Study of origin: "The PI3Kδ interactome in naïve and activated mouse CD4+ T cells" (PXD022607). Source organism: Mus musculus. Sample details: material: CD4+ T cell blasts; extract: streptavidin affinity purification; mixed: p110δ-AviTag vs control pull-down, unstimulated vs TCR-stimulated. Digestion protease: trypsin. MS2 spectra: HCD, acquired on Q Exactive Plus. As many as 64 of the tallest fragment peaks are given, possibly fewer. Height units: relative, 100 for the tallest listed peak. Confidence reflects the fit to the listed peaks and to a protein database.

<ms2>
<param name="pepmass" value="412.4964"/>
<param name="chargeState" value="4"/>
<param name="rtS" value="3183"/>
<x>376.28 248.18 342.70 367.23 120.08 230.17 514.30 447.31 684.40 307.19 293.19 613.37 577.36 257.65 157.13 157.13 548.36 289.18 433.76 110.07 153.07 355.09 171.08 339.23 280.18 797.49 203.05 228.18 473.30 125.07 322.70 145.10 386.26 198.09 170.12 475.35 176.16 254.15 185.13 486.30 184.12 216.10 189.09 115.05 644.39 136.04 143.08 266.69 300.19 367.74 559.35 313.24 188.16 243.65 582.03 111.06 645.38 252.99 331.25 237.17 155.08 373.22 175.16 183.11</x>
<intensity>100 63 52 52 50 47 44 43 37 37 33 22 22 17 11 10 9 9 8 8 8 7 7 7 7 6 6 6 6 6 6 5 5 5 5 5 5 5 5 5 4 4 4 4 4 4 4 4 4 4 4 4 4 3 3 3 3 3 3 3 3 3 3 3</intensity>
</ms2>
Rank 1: (tmt)-HFVALSTNTAK(tmt) [very strong]
Modifications: a TMT 6/10/11-plex tag on the N-terminus and a TMT 6/10/11-plex tag on K11 | Molecular formula: C69[13C]8H125N17[15N]2O20 | Theoretical neutral mass: 1645.9557 Da | Precursor mass error: +0.5 ppm | Bonds covered: 8 of 10 | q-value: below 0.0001
Ions assigned:
* 376.28 = y1
* 342.70 = b4(2+)
* 367.23 = b1
* 120.08 = imm. F
* 230.17 = cleaved tag
* 514.30 = b2
* 447.31 = y2
* 684.40 = b4
* 307.19 = b3(2+)
* 613.37 = b3
* 257.65 = b2(2+)
* 157.13 = internal-AL-28
* 548.36 = y3
* 433.76 = b6-18(2+)
* 110.07 = imm. H
* 171.08 = internal-ST-18
* 339.23 = a1
* 797.49 = b5
* 322.70 = y4-18(2+)
* 198.09 = internal-TN-18
* 185.13 = internal-AL
* 486.30 = a2
* 184.12 = b1(2+)
* 216.10 = internal-TN
* 189.09 = internal-ST
* 644.39 = y4-18
* 645.38 = y4-17
* 373.22 = y5-18(2+)